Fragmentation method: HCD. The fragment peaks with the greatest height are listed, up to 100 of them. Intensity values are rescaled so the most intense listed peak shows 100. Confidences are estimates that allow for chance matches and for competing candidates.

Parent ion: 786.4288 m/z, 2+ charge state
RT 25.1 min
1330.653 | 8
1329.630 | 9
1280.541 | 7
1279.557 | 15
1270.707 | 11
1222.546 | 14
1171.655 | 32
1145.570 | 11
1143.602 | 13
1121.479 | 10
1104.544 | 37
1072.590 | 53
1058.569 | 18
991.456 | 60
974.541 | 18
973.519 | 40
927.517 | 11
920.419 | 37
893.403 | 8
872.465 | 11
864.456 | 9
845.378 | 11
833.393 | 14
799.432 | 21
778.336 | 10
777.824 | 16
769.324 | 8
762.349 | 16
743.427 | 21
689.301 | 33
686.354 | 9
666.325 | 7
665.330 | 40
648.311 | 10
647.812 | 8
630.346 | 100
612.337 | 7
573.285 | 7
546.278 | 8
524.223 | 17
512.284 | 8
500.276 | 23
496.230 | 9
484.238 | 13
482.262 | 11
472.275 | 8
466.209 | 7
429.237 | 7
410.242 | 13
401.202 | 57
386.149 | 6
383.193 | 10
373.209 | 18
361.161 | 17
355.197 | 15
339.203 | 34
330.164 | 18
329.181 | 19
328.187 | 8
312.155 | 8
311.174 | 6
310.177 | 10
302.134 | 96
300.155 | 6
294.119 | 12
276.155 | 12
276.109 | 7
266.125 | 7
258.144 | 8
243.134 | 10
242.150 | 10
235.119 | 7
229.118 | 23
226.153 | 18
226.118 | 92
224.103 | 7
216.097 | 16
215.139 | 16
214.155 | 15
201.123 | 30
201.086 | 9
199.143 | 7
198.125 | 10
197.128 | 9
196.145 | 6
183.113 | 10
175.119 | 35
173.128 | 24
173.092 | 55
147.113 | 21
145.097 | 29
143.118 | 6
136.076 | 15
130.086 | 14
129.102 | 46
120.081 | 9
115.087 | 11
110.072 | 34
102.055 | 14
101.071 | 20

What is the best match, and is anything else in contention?
TAEVVVTEIPKEEK
Probability: 0.99

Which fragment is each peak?
immonium E 102.055
y1-H2O 129.102
y1-NH3 130.086
a2 145.097
y1 147.113
b2 173.092
y2-H2O 258.144
y2 276.155
internal-AEV 300.155
b3 302.134
internal-EVV-H2O 310.177
internal-VTE-H2O 312.155
internal-EVV 328.187
internal-VTE 330.164
internal-PKE 355.197
a4 373.209
b4-H2O 383.193
b4 401.202
internal-VVTE 429.237
a5 472.275
b5-H2O 482.262
internal-PKEE 484.238
b5 500.276
y5-H2O 612.337
y5 630.346
y6 743.427
y7 872.465
y8 973.519
y9 1072.590
y10 1171.655

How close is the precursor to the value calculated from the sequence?
The m/z should be 786.4300 in theory, so the error is -1.5 ppm.